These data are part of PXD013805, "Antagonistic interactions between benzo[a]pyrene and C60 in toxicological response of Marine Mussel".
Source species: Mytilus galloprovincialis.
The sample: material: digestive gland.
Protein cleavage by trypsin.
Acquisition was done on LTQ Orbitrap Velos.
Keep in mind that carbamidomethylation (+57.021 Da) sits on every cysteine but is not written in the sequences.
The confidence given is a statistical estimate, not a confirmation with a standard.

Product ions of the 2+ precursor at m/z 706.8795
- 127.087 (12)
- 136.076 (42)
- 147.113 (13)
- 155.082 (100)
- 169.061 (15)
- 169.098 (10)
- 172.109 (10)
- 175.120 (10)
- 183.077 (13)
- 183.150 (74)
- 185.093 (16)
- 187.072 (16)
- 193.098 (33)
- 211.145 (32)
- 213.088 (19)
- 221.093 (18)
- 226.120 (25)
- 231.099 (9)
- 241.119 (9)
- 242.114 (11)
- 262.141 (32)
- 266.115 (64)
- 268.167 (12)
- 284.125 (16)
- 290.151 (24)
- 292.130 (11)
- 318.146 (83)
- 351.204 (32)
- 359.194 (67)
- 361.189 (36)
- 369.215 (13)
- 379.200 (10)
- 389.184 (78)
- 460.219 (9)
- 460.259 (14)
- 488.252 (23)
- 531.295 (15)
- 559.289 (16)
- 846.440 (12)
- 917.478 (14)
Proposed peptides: {"EGPLVAPGYAVPDK": 0.99}
Modifications: none
Matched intensity: 50%
Cleavages seen: 7 of 13
Protein: Mitochondria-eating protein C-terminal domain-containing protein (MGAL_10B076470, A0A8B6D420)
Protein positions: 107-120
Measured neutral mass: 1411.744 Da
Order not fixed by the main ion series: E1-G2, L4-V5, P7-V11
Marked peaks:
- 127.087 (12) <none>
- 136.076 (42) <immonium Y>
- 147.113 (13) <y1>
- 155.082 (100) <none>
- 169.061 (15) <b2-H2O>
- 169.098 (10) <none>
- 172.109 (10) <none>
- 175.120 (10) <none>
- 183.077 (13) <none>
- 183.150 (74) <none>
- 185.093 (16) <none>
- 187.072 (16) <b2>
- 193.098 (33) <none>
- 211.145 (32) <none>
- 213.088 (19) <none>
- 221.093 (18) <none>
- 226.120 (25) <APG internal>
- 231.099 (9) <none>
- 241.119 (9) <none>
- 242.114 (11) <none>
- 262.141 (32) <y2>
- 266.115 (64) <b3-H2O>
- 268.167 (12) <GPL internal>
- 284.125 (16) <b3>
- 290.151 (24) <none>
- 292.130 (11) <GYA internal>
- 318.146 (83) <PGY internal>
- 351.204 (32) <none>
- 359.194 (67) <y3>
- 361.189 (36) <none>
- 369.215 (13) <none>
- 379.200 (10) <b4-H2O>
- 389.184 (78) <APGY internal>
- 460.219 (9) <none>
- 460.259 (14) <none>
- 488.252 (23) <PGYAV internal>
- 531.295 (15) <none>
- 559.289 (16) <none>
- 846.440 (12) <y8>
- 917.478 (14) <y9>